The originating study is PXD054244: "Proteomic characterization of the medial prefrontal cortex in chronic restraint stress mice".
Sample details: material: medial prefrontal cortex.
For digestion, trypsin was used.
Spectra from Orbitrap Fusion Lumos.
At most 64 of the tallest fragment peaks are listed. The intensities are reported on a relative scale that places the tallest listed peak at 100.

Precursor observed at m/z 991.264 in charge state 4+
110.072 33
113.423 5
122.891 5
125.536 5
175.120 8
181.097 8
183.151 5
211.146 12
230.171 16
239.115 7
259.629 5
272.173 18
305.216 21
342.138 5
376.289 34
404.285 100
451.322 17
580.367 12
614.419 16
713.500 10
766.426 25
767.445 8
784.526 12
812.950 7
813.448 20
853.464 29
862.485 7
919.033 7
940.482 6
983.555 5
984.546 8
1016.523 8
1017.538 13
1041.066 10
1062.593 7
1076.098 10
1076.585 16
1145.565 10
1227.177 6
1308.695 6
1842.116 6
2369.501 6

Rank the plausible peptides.
* (tmtpro)-VPLVAPEDLRDDVIENAPTTHTEEYSGEEK(tmtpro) (0.99)

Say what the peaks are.
451.322: y1
580.367: y2
766.426: y4
853.464: y5
1016.523: y6
1145.565: y7
404.285: b1
614.419: b3
713.500: b4
784.526: b5
812.950: b12++
862.485: b13++
919.033: b14++
983.555: b15++
1076.098: b17++
376.289: a1
183.151: int PL-CO
211.146: int PL
239.115: int TH
110.072: Imm-H
305.216: whole tag

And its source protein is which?
Protein arginine N-methyltransferase 5 (Prmt5, A0A0R4J049), residues 155 to 184.

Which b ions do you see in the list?
b1, b3, b4, b5, b12, b13, b14, b15 and b17.